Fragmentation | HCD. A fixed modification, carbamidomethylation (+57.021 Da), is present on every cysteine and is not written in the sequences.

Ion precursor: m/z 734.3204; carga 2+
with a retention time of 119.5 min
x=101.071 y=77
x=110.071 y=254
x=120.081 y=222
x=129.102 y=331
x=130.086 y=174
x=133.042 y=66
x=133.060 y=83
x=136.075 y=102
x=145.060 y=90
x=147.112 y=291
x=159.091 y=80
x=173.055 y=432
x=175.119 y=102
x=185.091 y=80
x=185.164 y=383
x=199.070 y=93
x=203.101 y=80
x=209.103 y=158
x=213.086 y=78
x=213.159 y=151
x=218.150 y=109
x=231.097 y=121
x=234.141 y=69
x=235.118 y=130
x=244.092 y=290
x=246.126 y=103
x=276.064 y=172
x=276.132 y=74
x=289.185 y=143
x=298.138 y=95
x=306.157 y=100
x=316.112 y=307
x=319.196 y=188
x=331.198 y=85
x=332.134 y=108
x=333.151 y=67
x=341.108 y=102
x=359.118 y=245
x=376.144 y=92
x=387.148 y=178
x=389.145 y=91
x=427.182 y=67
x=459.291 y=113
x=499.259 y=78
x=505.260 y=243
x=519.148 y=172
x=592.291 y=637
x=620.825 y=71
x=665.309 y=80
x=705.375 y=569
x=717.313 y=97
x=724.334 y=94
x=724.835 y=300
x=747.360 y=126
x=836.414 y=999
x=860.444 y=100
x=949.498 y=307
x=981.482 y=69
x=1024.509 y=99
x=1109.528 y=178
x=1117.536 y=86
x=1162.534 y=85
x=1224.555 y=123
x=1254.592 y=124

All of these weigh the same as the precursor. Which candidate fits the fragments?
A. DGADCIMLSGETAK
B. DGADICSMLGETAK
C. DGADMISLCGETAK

Selected: A, DGADCIMLSGETAK. Matched b and y ions stand at 14 for A, 10 for B and 9 for C.

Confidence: 0.99
Fragment annotation: 129.102 y1-H2O; 130.086 y1-NH3; 133.042 immonium C(cam); 145.060 a2; 147.112 y1; 173.055 b2; 203.101 ET-CO internal; 213.086 ET-H2O internal; 218.150 y2; 231.097 ET internal; 244.092 b3; 276.064 DC internal; 319.196 y3; 341.108 b4-H2O; 359.118 b4; 389.145 DCI internal; 505.260 y5; 519.148 b5; 592.291 y6; 705.375 y7; 836.414 y8; 949.498 y9; 1109.528 y10; 1224.555 y11